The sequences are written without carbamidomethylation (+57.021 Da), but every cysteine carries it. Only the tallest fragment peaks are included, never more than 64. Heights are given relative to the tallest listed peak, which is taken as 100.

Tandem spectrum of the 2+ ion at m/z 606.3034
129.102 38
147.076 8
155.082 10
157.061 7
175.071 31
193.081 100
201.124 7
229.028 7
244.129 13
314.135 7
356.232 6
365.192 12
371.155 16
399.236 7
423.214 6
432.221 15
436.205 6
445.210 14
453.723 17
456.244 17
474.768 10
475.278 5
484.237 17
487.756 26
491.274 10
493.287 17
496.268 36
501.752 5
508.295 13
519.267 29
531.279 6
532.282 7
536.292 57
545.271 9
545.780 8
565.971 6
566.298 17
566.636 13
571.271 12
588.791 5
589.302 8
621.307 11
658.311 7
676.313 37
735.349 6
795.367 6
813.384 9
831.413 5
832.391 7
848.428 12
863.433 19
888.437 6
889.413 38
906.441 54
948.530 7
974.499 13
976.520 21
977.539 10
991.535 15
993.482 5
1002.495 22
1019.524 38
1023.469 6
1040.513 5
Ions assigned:
mz,ion
193.08,y2 +SS
676.31,y7
1040.51,y10 +QVH
399.24,b3 +[Carbamyl]-KQV
536.29,b4 +H
906.44,b8
453.72,b8++
1019.52,b9 +I
175.07,y2-H2O
658.31,y7-H2O
795.37,y8-H2O
1023.47,y10-NH3
519.27,b4-NH3
831.41,b7-H2O
832.39,b7-NH3
888.44,b8-H2O
889.41,b8-NH3
445.21,b8-NH3++
1002.50,b9-NH3
501.75,b9-NH3++
545.27,b10-NH3++
508.30,a4
991.54,a9
201.12,int. IS
314.14,int. PDT
365.19,int. QVH
371.16,int. PDTG
484.24,int. PDTGI
571.27,int. PDTGIS
Proposed peptide: [Carbamyl]-KQVHPDTGISS [0.70] or K[Carbamyl]QVHPDTGISS [0.15]

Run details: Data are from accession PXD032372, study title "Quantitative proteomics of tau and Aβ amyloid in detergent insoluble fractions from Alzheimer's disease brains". The sample originates from Homo sapiens. Conditions of this sample: material: frontal cortex; clinical group: Alzheimer's disease. The digest was prepared with Lys-N. The peptide ions were fragmented by HCD; the mass spectrometer was Orbitrap Eclipse.